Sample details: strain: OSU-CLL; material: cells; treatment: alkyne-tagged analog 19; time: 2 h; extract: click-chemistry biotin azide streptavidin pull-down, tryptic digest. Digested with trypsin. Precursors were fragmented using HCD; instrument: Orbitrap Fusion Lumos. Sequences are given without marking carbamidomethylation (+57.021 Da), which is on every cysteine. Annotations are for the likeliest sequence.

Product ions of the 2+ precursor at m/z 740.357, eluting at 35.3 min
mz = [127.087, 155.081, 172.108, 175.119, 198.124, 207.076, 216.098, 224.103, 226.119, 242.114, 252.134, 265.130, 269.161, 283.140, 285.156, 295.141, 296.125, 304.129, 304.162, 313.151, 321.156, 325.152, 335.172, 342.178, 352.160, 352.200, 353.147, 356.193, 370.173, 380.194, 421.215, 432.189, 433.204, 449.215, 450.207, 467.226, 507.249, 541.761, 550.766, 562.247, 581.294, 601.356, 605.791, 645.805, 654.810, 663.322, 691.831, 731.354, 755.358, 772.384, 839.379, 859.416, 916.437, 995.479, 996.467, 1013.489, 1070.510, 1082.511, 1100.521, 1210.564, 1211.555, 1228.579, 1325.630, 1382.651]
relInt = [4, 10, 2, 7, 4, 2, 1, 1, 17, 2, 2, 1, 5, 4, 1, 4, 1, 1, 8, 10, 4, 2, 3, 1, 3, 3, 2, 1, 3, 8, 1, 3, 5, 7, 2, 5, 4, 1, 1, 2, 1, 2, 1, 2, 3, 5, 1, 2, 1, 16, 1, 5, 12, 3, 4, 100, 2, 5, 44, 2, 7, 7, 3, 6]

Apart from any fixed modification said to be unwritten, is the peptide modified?
Negative.

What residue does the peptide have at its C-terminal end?
It is arginine (R).

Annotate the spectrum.
175.119 is y(1) +R | 304.162 is y(2) +E | 433.204 is y(3) +E | 562.247 is y(4) +E | 772.384 is y(6) +PL | 859.416 is y(7) +S | 916.437 is y(8) +G | 1013.489 is y(9) +P | 507.249 is y(9)++ | 1100.521 is y(10) +S | 550.766 is y(10)++ | 1228.579 is y(11) +Q | 1325.630 is y(12) +P | 663.322 is y(12)++ | 1382.651 is y(13) +G | 691.831 is y(13)++ | 155.081 is b(2) +PG | 252.134 is b(3) +P | 380.194 is b(4) +Q | 467.226 is b(5) +S | 755.358 is y(6)-NH3 | 995.479 is y(9)-H2O | 996.467 is y(9)-NH3 | 1082.511 is y(10)-H2O | 541.761 is y(10)-H2O++ | 1210.564 is y(11)-H2O | 1211.555 is y(11)-NH3 | 605.791 is y(11)-H2O++ | 654.810 is y(12)-NH3++ | 449.215 is b(5)-H2O | 127.087 is a(2) | 352.200 is a(4) | 731.354 is prec-H2O++ | 198.124 is internal PQ-CO | 216.098 is internal QS | 224.103 is internal SPG-H2O | 226.119 is internal PQ | 242.114 is internal SPG | 283.140 is internal GPQ | 295.141 is internal PQS-H2O | 313.151 is internal PQS | 370.173 is internal GPQS | 581.294 is internal PGSPLE

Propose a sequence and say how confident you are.
PGPQSPGSPLEEER
Probability: 99%